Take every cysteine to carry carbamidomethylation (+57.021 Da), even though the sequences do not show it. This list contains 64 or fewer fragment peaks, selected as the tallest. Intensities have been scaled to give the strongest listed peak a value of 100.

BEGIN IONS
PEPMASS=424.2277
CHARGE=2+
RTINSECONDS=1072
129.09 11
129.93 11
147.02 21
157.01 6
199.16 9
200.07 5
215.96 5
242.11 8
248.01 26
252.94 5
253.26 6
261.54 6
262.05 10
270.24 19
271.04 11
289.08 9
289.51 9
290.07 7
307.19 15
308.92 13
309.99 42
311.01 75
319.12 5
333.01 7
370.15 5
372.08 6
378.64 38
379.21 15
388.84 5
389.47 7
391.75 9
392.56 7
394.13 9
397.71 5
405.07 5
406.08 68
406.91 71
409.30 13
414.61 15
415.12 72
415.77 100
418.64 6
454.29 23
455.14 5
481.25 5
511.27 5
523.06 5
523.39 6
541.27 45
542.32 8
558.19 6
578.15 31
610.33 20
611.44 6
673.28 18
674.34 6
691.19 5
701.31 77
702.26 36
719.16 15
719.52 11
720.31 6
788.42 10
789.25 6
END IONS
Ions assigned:
- 147.02: y1+
- 307.19: y2+
- 394.13: y3+
- 481.25: y4+
- 578.15: y5+
- 289.51: y5++
- 691.19: y6+
- 270.24: b2+
- 454.29: b4+
- 541.27: b5+
- 701.31: b6+
- 289.08: y2-H2O+
- 253.26: b2-NH3+
- 523.39: b5-H2O+
- 242.11: a2+
- 129.09: a1+ or y1-H2O+
- 673.28: y6-H2O+ or a6+
- 415.12: prec-H2O++
- 455.14: b4+ 13C
- 542.32: b5+ 13C
- 702.26: b6+ 13C
Potential peptides:
1) RLPSSCK: very strong
Modifications: only the fixed ones
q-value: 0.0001
Measured neutral mass: 846.441 Da
Stretches of unproven order: none

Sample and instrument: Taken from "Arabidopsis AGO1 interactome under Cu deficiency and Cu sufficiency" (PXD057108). The sample is from Arabidopsis thaliana. Sample details: strain: Col-0; material: seedlings; time: 12 days growth; extract: Strep-Tactin affinity purification of TST-AGO1 complexes. Proteolysis was carried out with trypsin. Fragment spectra were generated by CID and measured on Orbitrap Fusion. Expect fragment mass errors of up to 0.5 m/z.